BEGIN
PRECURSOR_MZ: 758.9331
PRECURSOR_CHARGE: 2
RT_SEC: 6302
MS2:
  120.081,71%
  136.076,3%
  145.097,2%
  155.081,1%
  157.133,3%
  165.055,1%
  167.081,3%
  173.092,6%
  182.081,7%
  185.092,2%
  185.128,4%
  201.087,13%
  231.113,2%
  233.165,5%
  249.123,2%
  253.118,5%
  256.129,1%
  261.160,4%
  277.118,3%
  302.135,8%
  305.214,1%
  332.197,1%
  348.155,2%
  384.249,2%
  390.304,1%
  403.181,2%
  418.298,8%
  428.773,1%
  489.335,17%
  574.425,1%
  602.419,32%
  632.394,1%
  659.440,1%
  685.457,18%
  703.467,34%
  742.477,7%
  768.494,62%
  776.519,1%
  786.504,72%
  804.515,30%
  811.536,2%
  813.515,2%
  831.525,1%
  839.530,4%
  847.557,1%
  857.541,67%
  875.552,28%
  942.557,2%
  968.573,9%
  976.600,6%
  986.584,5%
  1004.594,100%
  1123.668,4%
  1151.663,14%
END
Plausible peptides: {"[TMTpro]-LALTTAEFLAY": "very high, 99%"}
Error: +0.5 ppm
Cleavages seen: 10 of 10
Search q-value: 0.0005
Neutral mass: 1515.852 Da
Order not shown by the fragments: none
Fragment assignments: 120.081 F immonium; 136.076 Y immonium; 145.097 internal TA-CO; 155.081 internal TA-H2O; 157.133 internal AL-CO; 173.092 internal TA; 182.081 y1; 185.128 internal AL; 201.087 internal AE; 233.165 internal FL-CO; 249.123 internal EF-CO; 253.118 y2; 261.160 internal FL; 277.118 internal EF; 302.135 internal TAE; 305.214 whole tag; 332.197 internal FLA; 348.155 internal AEF; 390.304 a1; 403.181 internal TTAE; 418.298 b1; 489.335 b2; 574.425 a3; 602.419 b3; 685.457 b4-H2O; 703.467 b4; 776.519 a5; 786.504 b5-H2O; 804.515 b5; 847.557 a6; 857.541 b6-H2O; 875.552 b6; 976.600 a7; 986.584 b7-H2O; 1004.594 b7; 1123.668 a8; 1151.663 b8

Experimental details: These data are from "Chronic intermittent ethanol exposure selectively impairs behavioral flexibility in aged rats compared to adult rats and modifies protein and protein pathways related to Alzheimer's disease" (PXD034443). Species: Rattus norvegicus. Protease: trypsin. Spectrometer: Q Exactive HF.